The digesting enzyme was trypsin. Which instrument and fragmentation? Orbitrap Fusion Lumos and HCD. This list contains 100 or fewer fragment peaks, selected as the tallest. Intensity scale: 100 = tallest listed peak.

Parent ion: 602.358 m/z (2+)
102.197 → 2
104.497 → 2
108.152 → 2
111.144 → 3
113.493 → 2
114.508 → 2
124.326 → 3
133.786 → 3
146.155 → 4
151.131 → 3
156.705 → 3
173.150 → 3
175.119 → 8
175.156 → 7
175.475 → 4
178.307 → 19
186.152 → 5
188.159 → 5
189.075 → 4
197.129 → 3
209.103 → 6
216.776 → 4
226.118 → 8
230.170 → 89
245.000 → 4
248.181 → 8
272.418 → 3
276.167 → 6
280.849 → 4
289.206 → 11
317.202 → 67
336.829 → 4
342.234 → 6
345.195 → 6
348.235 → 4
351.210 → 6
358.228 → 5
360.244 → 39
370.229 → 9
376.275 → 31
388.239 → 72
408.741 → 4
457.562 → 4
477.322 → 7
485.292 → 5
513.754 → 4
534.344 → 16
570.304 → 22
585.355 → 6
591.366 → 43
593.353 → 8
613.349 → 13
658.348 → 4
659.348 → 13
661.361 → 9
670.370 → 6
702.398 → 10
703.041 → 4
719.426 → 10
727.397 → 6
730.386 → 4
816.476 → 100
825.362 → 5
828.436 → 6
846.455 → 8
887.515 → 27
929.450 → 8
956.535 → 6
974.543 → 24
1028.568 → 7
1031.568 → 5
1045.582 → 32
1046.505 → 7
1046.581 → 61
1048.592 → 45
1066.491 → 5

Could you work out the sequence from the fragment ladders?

Precursor at m/z 602.358 and 2+, hence neutral mass 1202.701 Da.

The y ladder begins at 19.018 (water plus a proton) and is read from the C-terminus:
y1 376.275: +357.257 = K(+229.16)
y2 477.322: +101.047 = T
y3 534.344: +57.022 = G
y4 591.366: +57.022 = G
y5 719.426: +128.060 = Q
y6 816.476: +97.050 = P
y7 887.515: +71.039 = A
Mass difference, last y ion to MH+: 316.19 = S with the terminal +229.16

b fragments, read from the N-terminus, starting with one proton (1.007):
b1 317.202: +316.195 = S with the terminal +229.16
b2 388.239: +71.037 = A
b3 485.292: +97.053 = P
b4 613.349: +128.057 = Q
b5 670.370: +57.021 = G
b6 727.397: +57.027 = G
b7 828.436: +101.039 = T
Gap from the last b ion to MH+ - H2O: 357.26 = K(+229.16)

Match: (tmt)-SAPQGGTK(tmt), calculated mass 1202.702 Da.

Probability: 0.99
Matched peaks:
* 816.476 = y6
* 230.170 = intact tag
* 388.239 = b2
* 317.202 = b1
* 591.366 = y4
* 360.244 = a2
* 376.275 = y1
* 887.515 = y7
* 534.344 = y3
* 613.349 = b4
* 289.206 = a1
* 719.426 = y5
* 702.398 = y5-NH3
* 370.229 = b2-H2O
* 226.118 = internal PQ
* 593.353 = p-H2O++
* 477.322 = y2
* 351.210 = y5-H2O++
* 670.370 = b5
* 828.436 = b7
* 585.355 = a4
* 727.397 = b6
* 485.292 = b3
* 408.741 = y6++